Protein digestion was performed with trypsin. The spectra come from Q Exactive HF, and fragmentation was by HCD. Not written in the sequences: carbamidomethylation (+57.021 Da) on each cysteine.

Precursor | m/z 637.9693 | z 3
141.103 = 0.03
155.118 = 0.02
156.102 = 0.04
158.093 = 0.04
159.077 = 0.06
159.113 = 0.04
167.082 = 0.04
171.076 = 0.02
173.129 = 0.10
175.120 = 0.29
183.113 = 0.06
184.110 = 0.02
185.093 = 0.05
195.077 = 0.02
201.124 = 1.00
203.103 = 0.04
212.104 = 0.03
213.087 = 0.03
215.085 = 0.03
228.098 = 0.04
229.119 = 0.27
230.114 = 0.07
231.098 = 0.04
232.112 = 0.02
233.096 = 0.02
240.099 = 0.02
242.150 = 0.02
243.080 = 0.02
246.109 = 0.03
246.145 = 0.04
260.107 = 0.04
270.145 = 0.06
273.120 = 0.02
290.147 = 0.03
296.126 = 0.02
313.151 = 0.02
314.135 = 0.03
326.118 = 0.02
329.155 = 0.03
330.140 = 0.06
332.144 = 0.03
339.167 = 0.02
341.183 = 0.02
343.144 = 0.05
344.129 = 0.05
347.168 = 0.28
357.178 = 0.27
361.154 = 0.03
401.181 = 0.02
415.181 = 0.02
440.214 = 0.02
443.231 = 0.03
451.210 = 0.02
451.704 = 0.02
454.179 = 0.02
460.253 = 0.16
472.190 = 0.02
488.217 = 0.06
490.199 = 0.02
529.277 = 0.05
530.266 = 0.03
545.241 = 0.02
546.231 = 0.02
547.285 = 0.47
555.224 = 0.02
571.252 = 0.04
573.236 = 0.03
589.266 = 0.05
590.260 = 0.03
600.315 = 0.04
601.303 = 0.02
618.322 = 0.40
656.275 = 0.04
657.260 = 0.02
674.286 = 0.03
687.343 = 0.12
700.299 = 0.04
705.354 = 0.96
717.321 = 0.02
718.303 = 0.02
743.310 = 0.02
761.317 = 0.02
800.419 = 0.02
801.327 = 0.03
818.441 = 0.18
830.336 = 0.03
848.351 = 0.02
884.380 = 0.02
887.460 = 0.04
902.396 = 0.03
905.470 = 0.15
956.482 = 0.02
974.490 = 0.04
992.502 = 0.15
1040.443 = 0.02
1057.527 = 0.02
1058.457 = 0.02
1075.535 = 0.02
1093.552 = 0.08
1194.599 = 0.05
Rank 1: DIQMTQ[+0.9840]TTSSLSASLGDR
Confidence: confident
Molecular formula: C76H130N22O33S
Theoretical neutral mass: 1910.8891 Da
Bond coverage: 16 of 17
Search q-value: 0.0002
Residues the ladder does not order: D1-I2
Fragment assignments: y1-NH3 (158.093); int(SA) (159.077); y1 (175.120); int(TT-H2O) (185.093); a2 (201.124); int(TT) (203.103); int(TQ[+0.9840]-H2O) (213.087); int(MT-H2O) (215.085); int(SAS-H2O) (228.098); b2 (229.119); int(TQ[+0.9840]) (231.098); int(QM-CO) (232.112); int(MT) (233.096); int(IQ) (242.150); int(SAS) (246.109); int(QM) (260.107); y2-NH3 (273.120); y2 (290.147); int(TQ[+0.9840]T-H2O) (314.135); y3-H2O (329.155); y3-NH3 (330.140); int(TQ[+0.9840]T) (332.144); b3-H2O (339.167); int(QMT-H2O) (343.144); y3 (347.168); b3 (357.178); int(QMT) (361.154); y4 (460.253); b4 (488.217); int(QMTQ[+0.9840]) (490.199); y5-H2O (529.277); y5 (547.285); b5-H2O (571.252); b5 (589.266); y6-H2O (600.315); y6 (618.322); y7-H2O (687.343); b6-H2O (700.299); y7 (705.354); b6 (718.303); y8 (818.441); y9-H2O (887.460); b8-H2O (902.396); y9 (905.470); y10-H2O (974.490); y10 (992.502); y11-H2O (1075.535); y11 (1093.552); y12 (1194.599)